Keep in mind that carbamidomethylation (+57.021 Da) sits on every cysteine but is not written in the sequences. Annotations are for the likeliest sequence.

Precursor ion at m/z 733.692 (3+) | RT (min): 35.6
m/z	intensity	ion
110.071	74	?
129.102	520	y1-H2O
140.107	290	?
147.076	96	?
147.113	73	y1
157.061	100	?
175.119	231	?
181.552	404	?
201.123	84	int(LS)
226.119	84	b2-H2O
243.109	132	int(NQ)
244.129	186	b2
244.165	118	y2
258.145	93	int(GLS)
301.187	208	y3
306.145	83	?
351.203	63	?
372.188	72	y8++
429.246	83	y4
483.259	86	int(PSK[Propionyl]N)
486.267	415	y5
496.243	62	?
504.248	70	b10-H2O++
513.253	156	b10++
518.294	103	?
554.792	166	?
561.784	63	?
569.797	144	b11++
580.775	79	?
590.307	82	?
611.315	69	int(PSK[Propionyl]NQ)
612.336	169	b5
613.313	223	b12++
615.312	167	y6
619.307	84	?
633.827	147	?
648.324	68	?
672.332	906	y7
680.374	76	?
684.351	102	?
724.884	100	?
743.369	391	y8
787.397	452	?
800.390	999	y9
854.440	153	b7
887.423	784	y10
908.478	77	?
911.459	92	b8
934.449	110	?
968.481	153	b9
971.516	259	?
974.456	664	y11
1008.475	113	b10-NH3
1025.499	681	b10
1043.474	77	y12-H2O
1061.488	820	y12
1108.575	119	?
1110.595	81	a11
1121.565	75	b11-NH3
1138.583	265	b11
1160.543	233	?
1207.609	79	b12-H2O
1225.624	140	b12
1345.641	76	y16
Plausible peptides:
  KDPSK[Propionyl]NQGGGLSSSGAGEGQGPK (90%)
Mods: propionylation on K5
Monoisotopic mass: 2198.0564 Da
Bonds covered: 18 of 22
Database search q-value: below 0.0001
Protein match: Bifunctional glutamate/proline--tRNA ligase (EPRS1, P07814)
Residues: 987-1009
Taxon: Homo sapiens
Neutral mass: 2198.054 Da

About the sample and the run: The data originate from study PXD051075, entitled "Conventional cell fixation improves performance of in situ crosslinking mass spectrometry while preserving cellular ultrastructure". Species listed for the study: Escherichia coli and Homo sapiens. Sample conditions: strain: A549; material: cells; treatment: 4% formaldehyde fixation; dose: 1 mM labeling reagent; time: 30 min labeling; medium: Ham's F-12K with 10% FBS. The enzyme used for digestion was trypsin. The mass spectrometer used was Orbitrap Eclipse, with HCD as the fragmentation method.